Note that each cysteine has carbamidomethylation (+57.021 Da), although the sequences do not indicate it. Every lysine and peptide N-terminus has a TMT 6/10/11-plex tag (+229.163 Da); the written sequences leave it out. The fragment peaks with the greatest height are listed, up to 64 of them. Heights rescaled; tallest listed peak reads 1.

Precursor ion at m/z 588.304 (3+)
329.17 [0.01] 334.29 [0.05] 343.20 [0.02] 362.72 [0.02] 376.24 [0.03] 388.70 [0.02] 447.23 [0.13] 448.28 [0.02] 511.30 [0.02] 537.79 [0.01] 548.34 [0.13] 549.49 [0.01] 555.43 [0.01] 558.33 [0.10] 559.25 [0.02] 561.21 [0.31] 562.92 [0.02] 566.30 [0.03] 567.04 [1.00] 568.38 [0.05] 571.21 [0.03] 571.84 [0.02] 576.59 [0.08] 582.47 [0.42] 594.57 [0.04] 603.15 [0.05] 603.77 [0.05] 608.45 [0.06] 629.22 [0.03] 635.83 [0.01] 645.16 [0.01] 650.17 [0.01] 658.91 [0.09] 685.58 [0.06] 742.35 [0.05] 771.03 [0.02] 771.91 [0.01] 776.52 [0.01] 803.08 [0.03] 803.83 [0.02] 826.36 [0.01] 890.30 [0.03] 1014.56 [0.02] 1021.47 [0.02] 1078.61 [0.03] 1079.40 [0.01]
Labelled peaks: 343.20 = y4++; 376.24 = y1; 447.23 = y2; 448.28 = y2 isotope; 548.34 = y3; 549.49 = y3 isotope; 558.33 = b3; 559.25 = b3 isotope; 582.47 = precursor-H2O+++; 603.15 = y9++; 608.45 = b9++; 629.22 = b4; 658.91 = b10++; 742.35 = y5; 890.30 = b6; 1078.61 = b8
Best match: VNDAM(+15.99)NMGHTAK
Certainty: 98%
Close rivals: none close
Chemical formula: C67[13C]8H125N19[15N]2O23S2; Share of listed intensity explained: 38%; Backbone bonds with an ion: 8 of 11; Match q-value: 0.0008; Species: Homo sapiens; Precursor neutral mass: 1761.890 Da

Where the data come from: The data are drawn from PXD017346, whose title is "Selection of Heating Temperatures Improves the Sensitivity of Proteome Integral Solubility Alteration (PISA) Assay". The sample was taken from Homo sapiens. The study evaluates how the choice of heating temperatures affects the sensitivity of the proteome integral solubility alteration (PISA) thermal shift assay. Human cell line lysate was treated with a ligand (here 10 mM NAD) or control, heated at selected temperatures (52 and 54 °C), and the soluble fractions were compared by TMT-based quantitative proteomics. The enzyme used for digestion was trypsin. Setup: Orbitrap Fusion, CID. Fragment tolerance: 0.5 m/z.